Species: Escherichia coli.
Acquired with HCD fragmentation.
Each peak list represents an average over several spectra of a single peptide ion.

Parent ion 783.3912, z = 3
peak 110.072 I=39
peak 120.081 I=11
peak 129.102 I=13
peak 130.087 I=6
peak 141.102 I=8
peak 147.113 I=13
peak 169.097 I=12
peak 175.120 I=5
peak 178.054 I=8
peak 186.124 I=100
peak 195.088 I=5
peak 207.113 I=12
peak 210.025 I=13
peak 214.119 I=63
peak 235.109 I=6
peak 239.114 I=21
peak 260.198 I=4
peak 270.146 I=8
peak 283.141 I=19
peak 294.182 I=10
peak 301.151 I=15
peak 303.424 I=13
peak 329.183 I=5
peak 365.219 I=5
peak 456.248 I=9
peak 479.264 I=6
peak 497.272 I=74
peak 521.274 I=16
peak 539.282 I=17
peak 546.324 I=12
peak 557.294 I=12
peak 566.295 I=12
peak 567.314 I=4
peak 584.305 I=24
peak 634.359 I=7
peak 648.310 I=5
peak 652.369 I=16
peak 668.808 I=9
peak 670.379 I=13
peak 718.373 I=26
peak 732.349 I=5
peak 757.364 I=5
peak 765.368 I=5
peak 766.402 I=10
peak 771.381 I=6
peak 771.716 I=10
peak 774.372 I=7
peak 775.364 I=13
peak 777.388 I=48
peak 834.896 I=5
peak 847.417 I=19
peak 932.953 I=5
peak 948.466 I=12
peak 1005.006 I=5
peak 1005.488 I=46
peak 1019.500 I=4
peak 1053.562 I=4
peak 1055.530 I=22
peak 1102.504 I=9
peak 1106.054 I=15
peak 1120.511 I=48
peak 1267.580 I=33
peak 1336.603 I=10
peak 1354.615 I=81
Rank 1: HTTSQANRGDQVSANTLTTAFK
ID confidence: highly likely
PTMs: none; Elemental formula: C97H158N32O36; Calculated mass: 2347.1516 Da; Cleavages seen: 9 of 21
What each peak is: 147.113 is y1, 294.182 is y2, 365.219 is y3, 567.314 is y5, 1053.562 is y10, 1005.006 is y19 2+, 1055.530 is y20 2+, 1106.054 is y21 2+, 239.114 is b2, 648.310 is b12 2+, 834.896 is b16 2+, 129.102 is y1-H2O, 130.087 is y1-NH3, 775.364 is b15-H2O 2+, 932.953 is b18-H2O 2+, 777.388 is p-H2O 3+, 329.183 is NTL internal, 110.072 is imm H, 120.081 is imm F